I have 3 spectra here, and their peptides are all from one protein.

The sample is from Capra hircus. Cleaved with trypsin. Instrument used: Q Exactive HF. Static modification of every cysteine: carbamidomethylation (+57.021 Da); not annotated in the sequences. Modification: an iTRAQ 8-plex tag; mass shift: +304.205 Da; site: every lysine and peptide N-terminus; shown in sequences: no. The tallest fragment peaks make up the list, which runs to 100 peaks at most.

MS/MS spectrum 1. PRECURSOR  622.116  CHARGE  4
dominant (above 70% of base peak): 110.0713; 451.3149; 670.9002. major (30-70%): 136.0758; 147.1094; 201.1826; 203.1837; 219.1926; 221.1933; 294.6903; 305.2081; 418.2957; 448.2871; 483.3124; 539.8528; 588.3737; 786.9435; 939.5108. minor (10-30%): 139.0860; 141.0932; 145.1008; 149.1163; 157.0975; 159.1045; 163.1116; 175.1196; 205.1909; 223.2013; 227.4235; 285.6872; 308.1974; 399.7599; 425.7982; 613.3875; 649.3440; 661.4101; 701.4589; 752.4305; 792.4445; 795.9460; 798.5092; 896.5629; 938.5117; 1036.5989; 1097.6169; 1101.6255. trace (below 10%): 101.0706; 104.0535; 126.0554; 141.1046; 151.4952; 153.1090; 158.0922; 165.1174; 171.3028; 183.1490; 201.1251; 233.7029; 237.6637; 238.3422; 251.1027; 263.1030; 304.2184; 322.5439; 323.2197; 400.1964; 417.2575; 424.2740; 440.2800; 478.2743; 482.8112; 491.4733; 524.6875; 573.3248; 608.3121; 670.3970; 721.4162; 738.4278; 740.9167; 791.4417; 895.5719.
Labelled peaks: 451.3149: y1 +K, 588.3737: y2 +H, 294.6903: y2^2, 701.4589: y3 +L, 798.5092: y4 +P, 399.7599: y4^2, 895.5719: y5 +P, 448.2871: y5^2, 573.3248: y7^2 +YS, 418.2957: b1 +L, 425.7982: b2^2 +K, 483.3124: b3^2 +D, 539.8528: b4^2 +L, 613.3875: b5^2 +F, 670.9002: b6^2 +D, 752.4305: b7^2 +Y, 795.9460: b8^2 +S, 786.9435: b8-H2O^2, 251.1027: internal-YS, 263.1030: internal-FD, 308.1974: internal-PPL, 661.4101: internal-KDL, 110.0713: imm. H, 136.0758: imm. Y, 305.2081: tag ion
Shortlist:
1) LKDLFDYSPPLHK (prob. 99%)

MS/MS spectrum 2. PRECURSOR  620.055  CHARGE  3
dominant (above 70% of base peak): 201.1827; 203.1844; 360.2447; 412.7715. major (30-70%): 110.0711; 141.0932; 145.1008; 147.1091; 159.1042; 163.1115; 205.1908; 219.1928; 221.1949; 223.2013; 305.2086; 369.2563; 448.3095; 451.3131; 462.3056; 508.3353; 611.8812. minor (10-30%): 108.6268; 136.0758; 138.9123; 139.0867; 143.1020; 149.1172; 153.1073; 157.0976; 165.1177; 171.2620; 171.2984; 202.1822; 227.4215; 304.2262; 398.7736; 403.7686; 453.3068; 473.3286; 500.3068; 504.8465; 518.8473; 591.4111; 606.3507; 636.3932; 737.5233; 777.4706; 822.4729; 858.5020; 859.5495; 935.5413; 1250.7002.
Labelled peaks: 451.3131: y1 +K, 508.3353: y2 +G, 636.3932: y3 +Q, 935.5413: y6 +LAD, 369.2563: b1^2 +K, 412.7715: b2^2 +S, 462.3056: b3^2 +V, 518.8473: b4^2 +L, 611.8812: b6^2 +AD, 403.7686: b2-H2O^2, 453.3068: b3-H2O^2, 305.2086: tag ion
Shortlist:
1) KSVLADQGK (prob. 99%)

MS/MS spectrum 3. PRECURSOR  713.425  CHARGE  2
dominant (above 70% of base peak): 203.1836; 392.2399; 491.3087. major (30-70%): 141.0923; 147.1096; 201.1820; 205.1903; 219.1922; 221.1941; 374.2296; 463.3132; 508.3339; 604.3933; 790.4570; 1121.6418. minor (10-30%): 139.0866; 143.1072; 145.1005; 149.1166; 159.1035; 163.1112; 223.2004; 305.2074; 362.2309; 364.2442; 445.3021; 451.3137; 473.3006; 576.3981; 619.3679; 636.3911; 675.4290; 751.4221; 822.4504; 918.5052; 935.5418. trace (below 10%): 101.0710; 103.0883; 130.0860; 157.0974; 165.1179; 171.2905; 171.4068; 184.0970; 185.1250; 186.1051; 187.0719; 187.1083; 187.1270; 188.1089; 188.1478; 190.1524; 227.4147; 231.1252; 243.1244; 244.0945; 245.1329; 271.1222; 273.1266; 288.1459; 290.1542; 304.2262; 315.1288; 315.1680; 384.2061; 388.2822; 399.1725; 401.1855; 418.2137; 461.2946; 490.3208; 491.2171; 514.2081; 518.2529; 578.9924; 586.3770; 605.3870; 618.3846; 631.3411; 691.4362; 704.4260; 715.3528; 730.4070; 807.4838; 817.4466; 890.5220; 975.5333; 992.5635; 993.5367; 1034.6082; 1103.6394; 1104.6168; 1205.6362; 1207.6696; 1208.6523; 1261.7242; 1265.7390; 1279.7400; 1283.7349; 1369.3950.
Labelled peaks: 451.3137: y1 +K, 508.3339: y2 +G, 636.3911: y3 +Q, 751.4221: y4 +D, 822.4504: y5 +A, 935.5418: y6 +L, 1034.6082: y7 +V, 392.2399: b1 +S, 491.3087: b2 +V, 604.3933: b3 +L, 675.4290: b4 +A, 790.4570: b5 +D, 918.5052: b6 +Q, 975.5333: b7 +G, 618.3846: y3-H2O, 619.3679: y3-NH3, 473.3006: b2-H2O, 586.3770: b3-H2O, 364.2442: a1, 463.3132: a2, 576.3981: a3, 890.5220: a6, 704.4260: precursor-H2O^2, 185.1250: internal-LA, 315.1288: internal-ADQ, 101.0710: imm. Q, 305.2074: tag ion
Shortlist:
1) SVLADQGK (prob. 99%)

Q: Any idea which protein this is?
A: BCL2 associated transcription factor 1 (BCLAF1, A0A452DLV9).

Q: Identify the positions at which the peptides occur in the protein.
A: KSVLADQGK (421-429), SVLADQGK (422-429), LKDLFDYSPPLHK (513-525).

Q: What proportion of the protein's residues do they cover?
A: 2%, that is 22 of 943 residues.